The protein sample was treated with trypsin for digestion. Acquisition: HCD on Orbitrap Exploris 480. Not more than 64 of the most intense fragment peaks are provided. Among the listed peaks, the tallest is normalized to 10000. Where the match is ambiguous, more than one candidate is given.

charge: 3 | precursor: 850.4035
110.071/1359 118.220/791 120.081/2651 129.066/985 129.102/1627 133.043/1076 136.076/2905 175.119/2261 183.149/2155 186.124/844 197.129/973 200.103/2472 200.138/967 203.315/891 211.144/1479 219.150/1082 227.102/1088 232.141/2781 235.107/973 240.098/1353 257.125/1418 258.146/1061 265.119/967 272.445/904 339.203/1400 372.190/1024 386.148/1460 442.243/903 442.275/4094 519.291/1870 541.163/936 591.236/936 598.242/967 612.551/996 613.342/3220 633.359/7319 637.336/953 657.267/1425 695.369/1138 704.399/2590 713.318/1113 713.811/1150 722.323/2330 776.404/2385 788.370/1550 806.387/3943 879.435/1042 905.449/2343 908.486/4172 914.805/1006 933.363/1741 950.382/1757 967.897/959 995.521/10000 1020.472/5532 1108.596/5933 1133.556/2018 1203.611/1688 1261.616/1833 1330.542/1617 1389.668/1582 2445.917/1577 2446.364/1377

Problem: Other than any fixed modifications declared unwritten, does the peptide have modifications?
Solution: None to report.

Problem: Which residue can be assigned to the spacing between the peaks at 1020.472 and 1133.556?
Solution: The spacing comes out at 113.084. That corresponds to leucine or isoleucine (L/I), residue mass 113.084.

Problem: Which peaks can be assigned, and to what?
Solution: 175.119 y1+ | 232.141 y2+ | 442.275 y4+ | 613.342 y6+ | 776.404 y7+ | 905.449 y8+ | 1020.472 y9+ | 1133.556 y10+ | 1261.616 y11+ | 1389.668 y12+ | 200.103 b2+ | 372.190 b4+ | 950.382 b9+ | 598.242 b6-H2O+ | 933.363 b9-NH3+ | 339.203 internal PIQ | 695.369 internal PIQQLD | 136.076 imm(Y)

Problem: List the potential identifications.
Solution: AQATDEYGNPIQQLDEYGNPIGR
Reliability: 0.99

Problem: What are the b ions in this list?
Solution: b2, b4 and b9.

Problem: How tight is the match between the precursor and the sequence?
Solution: The theoretical m/z is 850.4016, which gives an error of +2.2 ppm.

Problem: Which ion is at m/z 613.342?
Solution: Ion: y6+. m/z: 613.342. Corresponds to the last 6 residues (GNPIGR), charge 1+.